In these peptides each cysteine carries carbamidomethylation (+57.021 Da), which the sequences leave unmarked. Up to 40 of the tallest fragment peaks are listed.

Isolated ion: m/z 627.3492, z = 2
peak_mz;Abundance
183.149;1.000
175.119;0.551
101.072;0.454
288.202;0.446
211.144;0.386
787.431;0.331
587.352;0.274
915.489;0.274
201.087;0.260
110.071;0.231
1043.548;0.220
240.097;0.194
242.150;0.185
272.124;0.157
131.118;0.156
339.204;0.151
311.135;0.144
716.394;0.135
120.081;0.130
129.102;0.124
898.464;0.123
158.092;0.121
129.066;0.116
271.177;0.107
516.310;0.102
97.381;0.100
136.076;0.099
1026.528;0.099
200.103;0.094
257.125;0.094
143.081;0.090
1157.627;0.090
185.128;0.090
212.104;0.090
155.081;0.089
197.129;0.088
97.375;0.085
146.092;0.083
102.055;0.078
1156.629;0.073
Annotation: Imm-Q = 101.072 | Imm-E = 102.055 | y1-NH3 = 158.092 | y1 = 175.119 | a2 = 183.149 | internal QA = 200.103 | internal AE = 201.087 | b2 = 211.144 | internal LQ = 242.150 | internal QQ = 257.125 | y2-NH3 = 271.177 | internal AEA = 272.124 | y2 = 288.202 | b3 = 339.204 | y4 = 516.310 | y5 = 587.352 | y6 = 716.394 | y7 = 787.431 | y8-NH3 = 898.464 | y8 = 915.489 | y9-NH3 = 1026.528 | y9 = 1043.548 | y10 = 1156.629 | y10 isotope = 1157.627
Peptide call: PLQQAEAVEIR
Confidence: 99%
Modifications: none; Bond coverage: 9 of 10; Cleavage: one end was not made by the enzyme

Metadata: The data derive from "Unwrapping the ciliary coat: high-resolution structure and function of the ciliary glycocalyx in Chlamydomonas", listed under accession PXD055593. The sample is from Chlamydomonas reinhardtii. Conditions of this sample: strain: M32; genotype: wild type; material: isolated cilia. Proteolytic enzyme: trypsin. Run on Q Exactive HF, fragmented with HCD.